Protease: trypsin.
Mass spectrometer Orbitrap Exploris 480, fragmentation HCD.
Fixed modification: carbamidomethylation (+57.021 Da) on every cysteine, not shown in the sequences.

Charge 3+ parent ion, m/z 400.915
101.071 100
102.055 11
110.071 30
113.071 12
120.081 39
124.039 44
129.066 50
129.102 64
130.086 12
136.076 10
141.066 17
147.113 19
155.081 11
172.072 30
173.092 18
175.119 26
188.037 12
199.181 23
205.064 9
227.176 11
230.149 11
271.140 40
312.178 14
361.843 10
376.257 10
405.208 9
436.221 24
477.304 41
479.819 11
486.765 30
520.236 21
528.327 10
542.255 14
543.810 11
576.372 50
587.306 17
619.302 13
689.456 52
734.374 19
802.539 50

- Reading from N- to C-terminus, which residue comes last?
  K, lysine.

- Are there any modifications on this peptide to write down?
  No.

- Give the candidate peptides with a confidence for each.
  GANGVILVTTKK (98%)

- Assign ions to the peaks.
  101.071: a2
129.102: y1-18
689.456: y6
802.539: y7
576.372: y5
129.066: b2
477.304: y4
271.140: int(NGV)
172.072: int(NG)
199.181: int(IL-28)
147.113: y1
130.086: y1-17
227.176: int(IL)
479.819: y9^2
230.149: y4-18^2
528.327: y10-17^2
376.257: y3